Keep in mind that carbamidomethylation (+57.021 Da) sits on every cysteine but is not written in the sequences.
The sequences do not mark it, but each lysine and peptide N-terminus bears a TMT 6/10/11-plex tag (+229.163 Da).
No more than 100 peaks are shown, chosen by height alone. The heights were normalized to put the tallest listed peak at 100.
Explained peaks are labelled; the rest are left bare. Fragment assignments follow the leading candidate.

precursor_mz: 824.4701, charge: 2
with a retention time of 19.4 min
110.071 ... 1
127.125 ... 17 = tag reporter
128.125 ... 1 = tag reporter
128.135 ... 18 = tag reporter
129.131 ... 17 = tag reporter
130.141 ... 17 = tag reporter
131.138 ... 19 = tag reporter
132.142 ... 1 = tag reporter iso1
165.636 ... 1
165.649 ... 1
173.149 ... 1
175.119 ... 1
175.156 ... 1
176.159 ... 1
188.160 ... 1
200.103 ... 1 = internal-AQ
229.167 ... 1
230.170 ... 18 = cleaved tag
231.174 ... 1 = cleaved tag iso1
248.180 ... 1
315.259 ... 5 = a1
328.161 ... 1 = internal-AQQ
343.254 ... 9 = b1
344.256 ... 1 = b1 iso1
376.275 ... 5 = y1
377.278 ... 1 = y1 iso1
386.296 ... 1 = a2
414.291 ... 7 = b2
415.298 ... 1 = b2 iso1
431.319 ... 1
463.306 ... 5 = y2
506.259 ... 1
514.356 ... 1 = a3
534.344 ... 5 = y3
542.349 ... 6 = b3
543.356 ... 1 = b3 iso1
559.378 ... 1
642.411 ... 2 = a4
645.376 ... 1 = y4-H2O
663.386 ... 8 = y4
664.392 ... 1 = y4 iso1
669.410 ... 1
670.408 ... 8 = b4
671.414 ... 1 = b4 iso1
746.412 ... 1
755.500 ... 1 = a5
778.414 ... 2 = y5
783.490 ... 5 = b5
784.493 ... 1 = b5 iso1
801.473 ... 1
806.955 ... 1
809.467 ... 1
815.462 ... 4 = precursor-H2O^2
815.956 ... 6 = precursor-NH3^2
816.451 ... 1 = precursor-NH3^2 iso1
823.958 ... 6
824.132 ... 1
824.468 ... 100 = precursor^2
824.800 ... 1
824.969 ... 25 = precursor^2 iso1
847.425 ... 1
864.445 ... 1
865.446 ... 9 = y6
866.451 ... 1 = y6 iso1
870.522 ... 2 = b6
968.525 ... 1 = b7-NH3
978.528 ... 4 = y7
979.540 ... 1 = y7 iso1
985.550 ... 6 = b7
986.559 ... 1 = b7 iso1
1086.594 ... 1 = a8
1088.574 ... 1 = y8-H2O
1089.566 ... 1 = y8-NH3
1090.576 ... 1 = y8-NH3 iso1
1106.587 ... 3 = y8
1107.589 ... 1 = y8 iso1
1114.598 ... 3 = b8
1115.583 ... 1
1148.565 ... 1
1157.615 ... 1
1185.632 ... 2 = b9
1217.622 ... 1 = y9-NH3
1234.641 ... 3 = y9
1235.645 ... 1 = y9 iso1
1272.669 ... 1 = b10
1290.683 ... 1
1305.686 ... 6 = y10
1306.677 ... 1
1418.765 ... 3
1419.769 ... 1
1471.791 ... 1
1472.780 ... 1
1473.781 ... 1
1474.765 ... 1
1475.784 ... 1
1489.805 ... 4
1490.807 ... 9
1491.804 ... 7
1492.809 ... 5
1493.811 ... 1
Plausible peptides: {"LAQQISDEASK": 0.99}
Modifications: only the fixed ones
Calculated mass: 1646.9245 Da
Mass error: +0.7 ppm
Explained intensity: 87%
Bonds covered: 10 of 10
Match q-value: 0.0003
Order not shown by the fragments: none

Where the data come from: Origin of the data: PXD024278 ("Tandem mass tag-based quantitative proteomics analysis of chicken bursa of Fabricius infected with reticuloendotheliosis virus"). Biological source: Gallus gallus. The sample: strain: specific-pathogen-free chicken; material: bursa of Fabricius; fraction: 8. Proteolytic enzyme: trypsin. These are HCD spectra acquired on Q Exactive Plus.